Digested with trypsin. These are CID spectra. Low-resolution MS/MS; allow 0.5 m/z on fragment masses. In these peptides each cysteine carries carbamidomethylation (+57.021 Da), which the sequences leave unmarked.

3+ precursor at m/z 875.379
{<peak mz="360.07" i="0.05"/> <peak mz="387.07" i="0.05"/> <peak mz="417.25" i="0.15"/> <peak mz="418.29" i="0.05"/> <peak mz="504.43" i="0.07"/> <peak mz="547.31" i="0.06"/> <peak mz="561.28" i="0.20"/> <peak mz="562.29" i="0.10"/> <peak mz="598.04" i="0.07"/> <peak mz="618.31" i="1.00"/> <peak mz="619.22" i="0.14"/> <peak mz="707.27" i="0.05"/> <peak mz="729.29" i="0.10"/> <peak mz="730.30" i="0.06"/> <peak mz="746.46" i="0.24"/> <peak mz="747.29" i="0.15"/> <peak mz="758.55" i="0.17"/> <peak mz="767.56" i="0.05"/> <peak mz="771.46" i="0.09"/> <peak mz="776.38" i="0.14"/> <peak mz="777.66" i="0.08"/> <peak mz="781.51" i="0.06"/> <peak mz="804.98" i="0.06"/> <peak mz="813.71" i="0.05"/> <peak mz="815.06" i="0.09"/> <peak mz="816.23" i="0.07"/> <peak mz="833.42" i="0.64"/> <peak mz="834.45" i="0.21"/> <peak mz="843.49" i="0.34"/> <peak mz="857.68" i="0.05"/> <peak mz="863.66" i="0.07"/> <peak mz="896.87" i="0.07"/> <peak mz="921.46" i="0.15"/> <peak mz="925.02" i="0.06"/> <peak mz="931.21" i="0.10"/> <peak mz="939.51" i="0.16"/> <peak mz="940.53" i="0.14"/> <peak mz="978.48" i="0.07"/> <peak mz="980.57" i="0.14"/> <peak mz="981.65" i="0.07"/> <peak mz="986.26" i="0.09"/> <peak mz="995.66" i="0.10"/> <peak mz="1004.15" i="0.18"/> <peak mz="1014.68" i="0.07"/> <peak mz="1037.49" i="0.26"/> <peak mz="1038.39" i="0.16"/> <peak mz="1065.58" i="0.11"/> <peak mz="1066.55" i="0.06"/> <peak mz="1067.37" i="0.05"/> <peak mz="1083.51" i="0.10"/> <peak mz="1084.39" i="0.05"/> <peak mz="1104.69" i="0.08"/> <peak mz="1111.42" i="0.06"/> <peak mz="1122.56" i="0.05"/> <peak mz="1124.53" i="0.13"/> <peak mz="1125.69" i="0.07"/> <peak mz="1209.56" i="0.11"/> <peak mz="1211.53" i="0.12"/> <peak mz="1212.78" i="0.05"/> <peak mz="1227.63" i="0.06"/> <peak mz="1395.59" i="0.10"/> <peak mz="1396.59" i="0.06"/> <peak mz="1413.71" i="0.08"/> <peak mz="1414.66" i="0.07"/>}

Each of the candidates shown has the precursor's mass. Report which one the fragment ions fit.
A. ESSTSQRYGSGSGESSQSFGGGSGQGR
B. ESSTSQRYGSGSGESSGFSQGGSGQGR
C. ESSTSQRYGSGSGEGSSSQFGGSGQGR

Final answer: B, ESSTSQRYGSGSGESSGFSQGGSGQGR. Matched ions (b and y): 22 for A, 26 for B and 20 for C.

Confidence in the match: 99%
Matched peaks:
y4: 417.25
y4 isotope: 418.29
y6: 561.28
y6 isotope: 562.29
y7: 618.31
y7 isotope: 619.22
b14(2+): 707.27
y8-NH3: 729.29
y8-NH3 isotope: 730.30
y8: 746.46
y8 isotope: 747.29
y17(2+): 771.46
b7: 776.38
y18(2+): 815.06
y9: 833.42
y9 isotope: 834.45
y19(2+): 843.49
b8-H2O: 921.46
y20(2+): 925.02
b8: 939.51
b9-H2O: 978.48
y10: 980.57
y10 isotope: 981.65
b20(2+): 1004.15
y11: 1037.49
y11 isotope: 1038.39
b10-H2O: 1065.58
b10: 1083.51
b10 isotope: 1084.39
b23(2+): 1104.69
b11-H2O: 1122.56
y12: 1124.53
y12 isotope: 1125.69
b12-H2O: 1209.56
y13: 1211.53
b12: 1227.63
b14-H2O: 1395.59
b14: 1413.71
b14 isotope: 1414.66